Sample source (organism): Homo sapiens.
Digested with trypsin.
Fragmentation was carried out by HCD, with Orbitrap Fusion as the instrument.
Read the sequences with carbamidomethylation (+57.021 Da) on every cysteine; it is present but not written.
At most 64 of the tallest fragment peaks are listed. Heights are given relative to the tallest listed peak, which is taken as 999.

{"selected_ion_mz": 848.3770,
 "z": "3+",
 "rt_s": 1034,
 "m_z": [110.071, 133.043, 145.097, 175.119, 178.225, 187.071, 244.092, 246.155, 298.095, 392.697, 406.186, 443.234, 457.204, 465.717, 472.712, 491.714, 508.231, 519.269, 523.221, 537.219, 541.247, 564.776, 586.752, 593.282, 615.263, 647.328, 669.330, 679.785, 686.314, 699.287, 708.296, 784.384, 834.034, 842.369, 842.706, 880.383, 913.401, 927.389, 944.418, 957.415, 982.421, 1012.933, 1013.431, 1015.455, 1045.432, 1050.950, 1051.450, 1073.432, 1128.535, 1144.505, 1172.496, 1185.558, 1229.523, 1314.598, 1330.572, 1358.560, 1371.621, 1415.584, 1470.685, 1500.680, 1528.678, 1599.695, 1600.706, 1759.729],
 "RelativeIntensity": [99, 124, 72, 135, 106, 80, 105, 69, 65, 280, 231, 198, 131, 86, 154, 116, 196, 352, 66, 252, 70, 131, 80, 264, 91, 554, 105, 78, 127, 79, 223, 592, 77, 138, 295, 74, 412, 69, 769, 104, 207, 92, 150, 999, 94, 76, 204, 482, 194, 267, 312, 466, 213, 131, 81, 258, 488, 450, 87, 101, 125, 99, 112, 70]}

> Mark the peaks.
110.07 [immonium H], 133.04 [immonium C(cam)], 145.10 [a2+], 175.12 [y1+], 187.07 [int GE], 244.09 [int GEG], 246.16 [y2+], 298.10 [int CH], 392.70 [y6++], 406.19 [y3+], 443.23 [b4+], 457.20 [b8++], 472.71 [y7++], 508.23 [y8++], 519.27 [y4+], 537.22 [b9++], 564.78 [y9++], 586.75 [b10++], 593.28 [y10++], 615.26 [b11++], 647.33 [y5+], 669.33 [b6+], 679.79 [b12++], 686.31 [y12++], 699.29 [b13-H2O++], 708.30 [b13++], 784.38 [y6+], 842.37 [precursor-H2O+++], 842.71 [precursor-NH3+++], 913.40 [b8+], 927.39 [y7-NH3+], 944.42 [y7+], 1012.93 [b18++], 1013.43 [b18++ M+1], 1015.46 [y8+], 1045.43 [a9+], 1050.95 [y18++], 1073.43 [b9+], 1128.54 [y9+], 1144.51 [a10+], 1172.50 [b10+], 1185.56 [y10+], 1229.52 [b11+], 1314.60 [y11+], 1330.57 [a12+], 1358.56 [b12+], 1371.62 [y12+], 1415.58 [b13+], 1470.69 [y13+], 1500.68 [a14+], 1528.68 [b14+], 1599.70 [b15+], 1600.71 [b15+ M+1], 1759.73 [b16+]

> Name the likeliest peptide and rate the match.
TANRPEDECVGEGLACHQLCAR
Assignment confidence: 99%